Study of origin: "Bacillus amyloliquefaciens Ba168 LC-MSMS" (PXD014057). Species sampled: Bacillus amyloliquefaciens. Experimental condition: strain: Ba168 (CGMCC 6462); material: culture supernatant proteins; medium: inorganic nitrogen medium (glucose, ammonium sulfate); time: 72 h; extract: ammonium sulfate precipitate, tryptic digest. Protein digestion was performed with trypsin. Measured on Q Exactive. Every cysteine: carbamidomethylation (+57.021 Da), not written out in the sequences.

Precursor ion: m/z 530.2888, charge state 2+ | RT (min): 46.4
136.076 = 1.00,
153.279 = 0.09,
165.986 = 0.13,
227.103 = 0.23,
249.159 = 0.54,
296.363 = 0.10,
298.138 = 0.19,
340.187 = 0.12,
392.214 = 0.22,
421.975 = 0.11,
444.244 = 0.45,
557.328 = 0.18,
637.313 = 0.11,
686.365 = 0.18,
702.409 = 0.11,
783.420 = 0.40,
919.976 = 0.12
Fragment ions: 444.24 = y4, 557.33 = y5, 686.37 = y6, 783.42 = y7, 392.21 = y7²⁺, 249.16 = a2, 227.10 = internal PE, 298.14 = internal PEA, 340.19 = internal PEL, 637.31 = internal PELPEA, 136.08 = imm Y
ID: LYPELPEAK, probability 99%
Cleavages seen: 4 of 8
Protein match: Coproheme decarboxylase (chdC, A0AAP7N6W2)
Neutral mass: 1058.563 Da
Residues the ladder does not order: L1-Y2, P6-K9